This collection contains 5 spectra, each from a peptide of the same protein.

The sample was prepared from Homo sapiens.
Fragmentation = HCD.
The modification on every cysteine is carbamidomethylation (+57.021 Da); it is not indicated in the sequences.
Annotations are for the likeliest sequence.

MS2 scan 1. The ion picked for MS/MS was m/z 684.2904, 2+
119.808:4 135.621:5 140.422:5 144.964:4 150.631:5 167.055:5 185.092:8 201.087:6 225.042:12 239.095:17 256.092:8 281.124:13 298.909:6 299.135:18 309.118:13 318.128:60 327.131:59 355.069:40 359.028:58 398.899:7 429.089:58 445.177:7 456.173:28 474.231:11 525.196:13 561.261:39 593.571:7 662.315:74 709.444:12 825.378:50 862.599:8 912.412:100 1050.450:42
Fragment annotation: y3 +PSD (318.128) | y4 +R (474.231) | y5 +S (561.261) | y6 +T (662.315) | y7 +Y (825.378) | y8 +S (912.412) | b3 +(pyro)-QGS (256.092) | b4 +A (327.131) | b5 +E (456.173) | b10 (1050.450) | b4-H2O (309.118) | b6-H2O (525.196) | a4 (299.135) | internal-PS (185.092) | internal-AE (201.087)
Possible peptides:
1. (pyro)-QGSAESYTSRPSD - 99%

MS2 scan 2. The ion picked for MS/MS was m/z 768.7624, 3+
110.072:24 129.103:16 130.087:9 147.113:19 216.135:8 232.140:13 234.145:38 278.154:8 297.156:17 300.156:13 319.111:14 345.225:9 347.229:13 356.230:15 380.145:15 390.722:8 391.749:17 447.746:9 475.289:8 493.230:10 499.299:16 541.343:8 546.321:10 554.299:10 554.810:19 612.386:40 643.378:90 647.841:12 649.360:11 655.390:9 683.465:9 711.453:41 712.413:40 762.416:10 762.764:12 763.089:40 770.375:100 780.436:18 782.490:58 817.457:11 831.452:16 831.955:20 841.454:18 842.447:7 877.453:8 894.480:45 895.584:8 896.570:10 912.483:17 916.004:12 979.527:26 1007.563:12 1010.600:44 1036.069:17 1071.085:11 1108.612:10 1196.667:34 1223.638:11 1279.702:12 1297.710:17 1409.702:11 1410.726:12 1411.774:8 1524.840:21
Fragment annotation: y1 +K (147.113) | y2 +S (234.145) | y3 +L (347.229) | y4 +Q (475.289) | y5 +A (546.321) | y6 +P (643.378) | y7 +H (780.436) | y7²⁺ (390.722) | y8 +N (894.480) | y8²⁺ (447.746) | y9 +I (1007.563) | y10 +T (1108.612) | y10²⁺ (554.810) | y11 +D (1223.638) | y12²⁺ +A (647.841) | y13 +D (1409.702) | b4 (499.299) | b5 +L (612.386) | b6 +V (711.453) | b6²⁺ (356.230) | b7 +A (782.490) | b7²⁺ (391.749) | b9 +LD (1010.600) | b11 +AD (1196.667) | b12 +T (1297.710) | b12²⁺ (649.360) | b14 +IN (1524.840) | b15²⁺ +H (831.452) | b18²⁺ +PAQ (979.527) | b19²⁺ +L (1036.069) | y1-H2O (129.103) | y1-NH3 (130.087) | y2-H2O (216.135) | y8-NH3 (877.453) | b12-H2O (1279.702) | prec-H2O³⁺ (762.764) | prec-NH3³⁺ (763.089) | internal-PAQ (297.156) | internal-ALD (300.156) | immonium H (110.072) | b15²⁺ isotope (831.955)
Possible peptides:
1. RTLQLVALDADTINHPAQLSK - 99%

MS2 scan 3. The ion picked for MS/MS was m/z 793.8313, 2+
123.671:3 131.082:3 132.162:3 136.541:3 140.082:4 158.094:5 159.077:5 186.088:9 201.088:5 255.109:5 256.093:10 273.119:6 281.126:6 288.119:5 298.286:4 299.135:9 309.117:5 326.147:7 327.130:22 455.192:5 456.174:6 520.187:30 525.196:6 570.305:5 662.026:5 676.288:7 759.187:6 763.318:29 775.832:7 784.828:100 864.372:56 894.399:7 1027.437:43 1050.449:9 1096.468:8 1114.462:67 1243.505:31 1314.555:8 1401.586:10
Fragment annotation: y5 (520.187) | y6 +R (676.288) | y7 +S (763.318) | y8 +T (864.372) | y9 +Y (1027.437) | y10 +S (1114.462) | y11 +E (1243.505) | y12 +A (1314.555) | y13 +S (1401.586) | b2 +QG (186.088) | b3 +S (273.119) | y10-H2O (1096.468) | b3-H2O (255.109) | b3-NH3 (256.093) | b4-H2O (326.147) | b4-NH3 (327.130) | b5-H2O (455.192) | b5-NH3 (456.174) | b10-NH3 (1050.449) | a2 (158.094) | prec-H2O²⁺ (784.828) | internal-SA-CO (131.082) | internal-SA (159.077) | internal-AE (201.088) | internal-SAE (288.119)
Possible peptides:
1. QGSAESYTSRPSDSD - 99%

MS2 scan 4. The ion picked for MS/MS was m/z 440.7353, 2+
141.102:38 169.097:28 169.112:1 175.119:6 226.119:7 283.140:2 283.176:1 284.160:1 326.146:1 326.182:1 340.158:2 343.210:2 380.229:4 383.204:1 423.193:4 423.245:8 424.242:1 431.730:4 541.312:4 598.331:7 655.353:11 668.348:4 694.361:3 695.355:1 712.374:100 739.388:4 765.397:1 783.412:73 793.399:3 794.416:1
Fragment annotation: y1 +R (175.119) | y3 +PA (343.210) | y5 +TP (541.312) | y6 +G (598.331) | y7 +G (655.353) | y8 +G (712.374) | y9 +A (783.412) | b2 +PA (169.097) | b3 +G (226.119) | b4 +G (283.140) | b5 +G (340.158) | y3-NH3 (326.182) | y8-H2O (694.361) | y8-NH3 (695.355) | y9-H2O (765.397) | y9-H2O²⁺ (383.204) | a2 (141.102) | prec-H2O²⁺ (431.730)
Possible peptides:
1. PAGGGTPPAR - 99%

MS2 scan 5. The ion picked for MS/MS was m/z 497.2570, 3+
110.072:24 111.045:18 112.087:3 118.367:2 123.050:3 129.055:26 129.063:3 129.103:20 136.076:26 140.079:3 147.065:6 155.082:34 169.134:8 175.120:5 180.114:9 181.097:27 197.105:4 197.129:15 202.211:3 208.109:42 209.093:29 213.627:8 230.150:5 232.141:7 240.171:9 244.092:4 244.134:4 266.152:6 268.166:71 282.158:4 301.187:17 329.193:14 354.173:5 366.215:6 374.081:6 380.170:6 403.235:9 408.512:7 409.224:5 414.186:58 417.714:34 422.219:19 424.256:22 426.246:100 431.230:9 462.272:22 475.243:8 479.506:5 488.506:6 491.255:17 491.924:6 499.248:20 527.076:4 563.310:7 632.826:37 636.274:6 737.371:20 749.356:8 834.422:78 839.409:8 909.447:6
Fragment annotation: y1 +R (175.120) | y2 +G (232.141) | y3 +P (329.193) | y4 +P (426.246) | y4²⁺ (213.627) | y5 +H (563.310) | y5²⁺ (282.158) | y7 +SS (737.371) | y8 +P (834.422) | y8²⁺ (417.714) | y9²⁺ +Y (499.248) | y12²⁺ +PGL (632.826) | y12³⁺ (422.219) | y4-NH3 (409.224) | b2-H2O (208.109) | b2-NH3 (209.093) | b9-H2O (909.447) | prec-H2O³⁺ (491.255) | internal-PG (155.082) | internal-PGL (268.166) | internal-PGLY (431.230) | immonium H (110.072) | immonium R-NH3 (112.087) | immonium Y (136.076)
Possible peptides:
1. QPPGLYPSSHPPGR - 99%

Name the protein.
Voltage-dependent L-type calcium channel subunit beta-1 (CACNB1, Q02641).

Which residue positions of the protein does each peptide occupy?
QGSAESYTSRPSD (57-69), QGSAESYTSRPSDSD (57-71), RTLQLVALDADTINHPAQLSK (314-334), QPPGLYPSSHPPGR (474-487), PAGGGTPPAR (535-544).

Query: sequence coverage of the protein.
10%, that is 60 of 598 residues.